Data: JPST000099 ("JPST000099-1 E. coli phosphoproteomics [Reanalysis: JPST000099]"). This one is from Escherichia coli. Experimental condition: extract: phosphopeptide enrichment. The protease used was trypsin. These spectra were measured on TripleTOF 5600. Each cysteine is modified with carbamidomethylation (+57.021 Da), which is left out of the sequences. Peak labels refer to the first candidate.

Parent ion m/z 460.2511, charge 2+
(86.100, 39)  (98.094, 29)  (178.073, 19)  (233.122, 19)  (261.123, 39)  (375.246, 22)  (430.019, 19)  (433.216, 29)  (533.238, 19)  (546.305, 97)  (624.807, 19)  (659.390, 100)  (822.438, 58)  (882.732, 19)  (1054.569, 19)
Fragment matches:
433.216 y4
546.305 y5
659.390 y6
822.438 y7
261.123 b2
Assignment: PYIIGNSR
Assignment confidence: 99%
Lower-ranked matches: none
Mods: none
Calculated mass: 918.4923 Da
Matched intensity: 59%
Backbone bonds with an ion: 4 of 7
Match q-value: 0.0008
From protein: Fumarate reductase iron-sulfur subunit (frdB, P0AC49)
Species: Escherichia coli
Observed mass: 918.488 Da
Order not shown by the fragments: G5-R8